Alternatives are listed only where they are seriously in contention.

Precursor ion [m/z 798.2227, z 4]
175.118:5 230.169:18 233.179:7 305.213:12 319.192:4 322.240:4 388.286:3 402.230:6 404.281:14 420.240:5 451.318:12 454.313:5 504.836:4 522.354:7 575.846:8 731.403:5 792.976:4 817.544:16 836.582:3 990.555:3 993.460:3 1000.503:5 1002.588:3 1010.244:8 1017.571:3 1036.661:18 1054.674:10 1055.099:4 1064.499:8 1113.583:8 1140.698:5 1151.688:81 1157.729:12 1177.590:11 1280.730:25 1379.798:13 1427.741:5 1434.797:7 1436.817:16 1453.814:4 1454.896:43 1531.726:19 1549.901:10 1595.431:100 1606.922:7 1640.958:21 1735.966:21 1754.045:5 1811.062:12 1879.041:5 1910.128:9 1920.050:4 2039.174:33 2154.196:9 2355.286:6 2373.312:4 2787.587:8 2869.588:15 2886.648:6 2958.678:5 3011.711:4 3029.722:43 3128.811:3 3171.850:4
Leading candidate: [+304.2071]-VK[+304.2071]AEN[+0.9840]EVGIGEPSLPSRPVVAK[+304.2071] [near certain, 98%]
Mods: a TMTpro tag on the N-terminus, a TMTpro tag on K2, deamidation on N5 and a TMTpro tag on K22
Formula: C124[13C]21H244N30[15N]6O42
Explained intensity: 66%
Backbone bonds with an ion: 16 of 21
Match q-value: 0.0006
Taxon: Mus musculus
Order not shown by the fragments: P12-S13, P15-R17, P18-V20
Assignments: {"whole tag": 305.213, "b(1)": 404.281, "y(1)": 451.318, "b(3)²⁺": 454.313, "y(2)": 522.354, "y(5)": 817.544, "b(2)": 836.582, "b(4)": 1036.661, "y(8)-NH3": 1140.698, "b(5)": 1151.688, "y(8)": 1157.729, "b(6)": 1280.730, "b(7)": 1379.798, "b(8)": 1436.817, "y(11)": 1454.896, "b(9)": 1549.901, "prec²⁺": 1595.431, "b(10)": 1606.922, "y(13)": 1640.958, "b(11)": 1735.966, "y(14)": 1754.045, "y(15)": 1811.062, "y(16)": 1910.128, "b(13)": 1920.050, "y(17)": 2039.174, "y(18)": 2154.196, "b(17)": 2373.312}

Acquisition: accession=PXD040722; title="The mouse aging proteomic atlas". The sample was obtained from Mus musculus. Sample details: strain: C57BL/6J; genotype: wild type; mixed in run: ages 6, 15, 24 and 30 months. The proteins underwent trypsin digestion. Instrument: Orbitrap Fusion Lumos.